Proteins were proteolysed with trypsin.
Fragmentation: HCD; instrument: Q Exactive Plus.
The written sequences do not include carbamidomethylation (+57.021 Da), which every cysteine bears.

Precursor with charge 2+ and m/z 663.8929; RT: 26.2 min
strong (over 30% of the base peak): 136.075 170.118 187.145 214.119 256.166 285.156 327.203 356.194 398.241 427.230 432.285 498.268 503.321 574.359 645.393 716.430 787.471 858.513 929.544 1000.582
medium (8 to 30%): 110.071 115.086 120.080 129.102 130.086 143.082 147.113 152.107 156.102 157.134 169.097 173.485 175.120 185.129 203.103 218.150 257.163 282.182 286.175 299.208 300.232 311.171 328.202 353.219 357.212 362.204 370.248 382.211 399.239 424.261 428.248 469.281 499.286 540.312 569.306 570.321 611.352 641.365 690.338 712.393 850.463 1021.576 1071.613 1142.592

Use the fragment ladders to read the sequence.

From precursor m/z 663.8929 and charge 2+, the neutral mass comes to 1325.771 Da.

For the y series, read from the C-terminus and start from water plus a proton (19.018):
y1 147.113: +128.095 = K
y2 218.150: +71.037 = A
y 432.285: +214.135 = a gap that may be L/I + T (this step gives no order)
y 503.321: +71.036 = A
y 574.359: +71.038 = A
y 645.393: +71.034 = A
y 716.430: +71.037 = A
y 787.471: +71.041 = A
y 858.513: +71.042 = A
y 929.544: +71.031 = A
y 1000.582: +71.038 = A
y 1071.613: +71.031 = A
Delta mass, final y ion to intact peptide (MH+): 255.17 = a gap that may be R + V (this step gives no order)

b ions read from the N-terminal end; the starting point is a proton (1.007):
b2 143.082: +142.075 = possibly A + A
b3 256.166: +113.084 = L/I
b4 327.203: +71.037 = A
b5 398.241: +71.038 = A
b6 469.281: +71.040 = A
b7 540.312: +71.031 = A
b8 611.352: +71.040 = A

That gives [142.075 Da]LAAAAAAAAA[214.135 Da]AK; these steps do not settle the rest. Any L could be I.

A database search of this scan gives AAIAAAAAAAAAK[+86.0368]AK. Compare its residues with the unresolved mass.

The gap of 142.075 is AA, calculated 142.074.
The gap of 214.135 is K[+86.0368], calculated 214.132.
Total: 1325.767 Da calculated, 1325.771 Da from the precursor.

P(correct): 0.90
Peak annotations:
- 147.113: y1
- 218.150: y2
- 432.285: y3
- 503.321: y4
- 574.359: y5
- 645.393: y6
- 716.430: y7
- 787.471: y8
- 858.513: y9
- 929.544: y10
- 1000.582: y11
- 1071.613: y12
- 143.082: b2
- 256.166: b3
- 327.203: b4
- 398.241: b5
- 469.281: b6
- 540.312: b7
- 611.352: b8
- 129.102: y1-H2O
- 130.086: y1-NH3
- 115.086: a2
- 299.208: a4
- 370.248: a5
- 157.134: int. AI-CO
- 185.129: int. AI
- 214.119: int. AAA
- 285.156: int. AAAA
- 286.175: int. AK[+86.0368]
- 357.212: int. AAK[+86.0368]
- 428.248: int. AAAK[+86.0368]